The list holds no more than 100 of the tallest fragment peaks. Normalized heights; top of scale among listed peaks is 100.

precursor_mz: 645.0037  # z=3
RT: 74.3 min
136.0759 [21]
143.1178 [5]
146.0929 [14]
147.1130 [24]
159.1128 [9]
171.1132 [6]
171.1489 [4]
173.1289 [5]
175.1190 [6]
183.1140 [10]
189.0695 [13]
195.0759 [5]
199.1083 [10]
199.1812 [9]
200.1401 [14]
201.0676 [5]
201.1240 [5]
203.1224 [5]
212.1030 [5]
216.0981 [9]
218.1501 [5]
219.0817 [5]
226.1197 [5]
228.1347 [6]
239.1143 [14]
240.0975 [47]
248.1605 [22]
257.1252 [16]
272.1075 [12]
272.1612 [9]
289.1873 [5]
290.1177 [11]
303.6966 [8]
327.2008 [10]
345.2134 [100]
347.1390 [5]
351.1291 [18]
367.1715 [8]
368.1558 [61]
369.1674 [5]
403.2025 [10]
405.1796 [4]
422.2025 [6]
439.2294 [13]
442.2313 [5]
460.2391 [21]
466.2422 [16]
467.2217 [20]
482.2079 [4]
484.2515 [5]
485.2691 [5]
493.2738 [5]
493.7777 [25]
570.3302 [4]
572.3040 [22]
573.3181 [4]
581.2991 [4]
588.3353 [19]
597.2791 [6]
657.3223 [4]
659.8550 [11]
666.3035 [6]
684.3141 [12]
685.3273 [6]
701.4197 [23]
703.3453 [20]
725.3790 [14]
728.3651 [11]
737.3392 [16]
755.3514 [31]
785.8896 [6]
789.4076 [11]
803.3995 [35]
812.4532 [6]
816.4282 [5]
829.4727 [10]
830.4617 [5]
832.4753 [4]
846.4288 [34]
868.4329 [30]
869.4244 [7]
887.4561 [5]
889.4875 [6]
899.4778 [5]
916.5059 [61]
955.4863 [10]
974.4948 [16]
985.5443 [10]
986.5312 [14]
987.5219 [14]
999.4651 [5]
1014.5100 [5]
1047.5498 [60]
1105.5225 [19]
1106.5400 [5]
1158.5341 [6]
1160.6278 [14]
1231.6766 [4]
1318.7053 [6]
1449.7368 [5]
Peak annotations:
147.1130 → y1 +K
248.1605 → y2 +T
345.2134 → y3 +P
460.2391 → y4 +D
588.3353 → y5 +K
701.4197 → y6 +I
829.4727 → y7 +Q
916.5059 → y8 +S
1047.5498 → y9 +M
1160.6278 → y10 +I
1231.6766 → y11 +A
1318.7053 → y12 +S
659.8550 → y12^2
1449.7368 → y13 +M
725.3790 → y13^2
257.1252 → b2 +QQ
484.2515 → b4 +QV
327.2008 → y3-H2O
442.2313 → y4-H2O
570.3302 → y5-H2O
812.4532 → y7-NH3
899.4778 → y8-NH3
572.3040 → y10-NH3^2
239.1143 → b2-H2O
240.0975 → b2-NH3
367.1715 → b3-H2O
368.1558 → b3-NH3
466.2422 → b4-H2O
467.2217 → b4-NH3
597.2791 → b5-H2O
684.3141 → b6-H2O
755.3514 → b7-H2O
868.4329 → b8-H2O
869.4244 → b8-NH3
785.8896 → b14-H2O^2
171.1132 → int(PT-CO)
199.1083 → int(PT)
200.1401 → int(QV-CO)
201.0676 → int(MS-H2O)
216.0981 → int(SQ)
219.0817 → int(MS)
228.1347 → int(QV)
272.1075 → int(MSA-H2O)
272.1612 → int(SAI)
290.1177 → int(MSA)
347.1390 → int(MSQ)
403.2025 → int(MSAI)
485.2691 → int(QIKD)
First choice: QQQVMSAIMSQIKDPTK
Match confidence: high, 99%
Mods: none
Elemental formula: C81H141N23O27S2
Mass error: +4.3 ppm
Matched intensity: 62%
Cleavages seen: 14 of 16
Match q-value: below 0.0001
Protein: Regulatory protein MsrR (IGS65_004160, A0AAX1K4H7)
Residues: 368-384
Taxon: Streptococcus mutans
Neutral mass: 1931.989 Da

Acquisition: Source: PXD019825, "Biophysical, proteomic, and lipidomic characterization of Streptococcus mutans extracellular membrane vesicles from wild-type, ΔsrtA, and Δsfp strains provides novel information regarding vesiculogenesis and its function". The biological material was derived from Streptococcus mutans serotype C. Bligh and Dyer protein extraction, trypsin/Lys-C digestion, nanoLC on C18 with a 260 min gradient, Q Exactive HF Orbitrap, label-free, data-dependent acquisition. Conditions of this sample: material: cytoplasmic membrane; medium: Terleckyj defined medium; genotype: srtA deletion. Protein digestion was performed with trypsin. MS instrument: Q Exactive HF.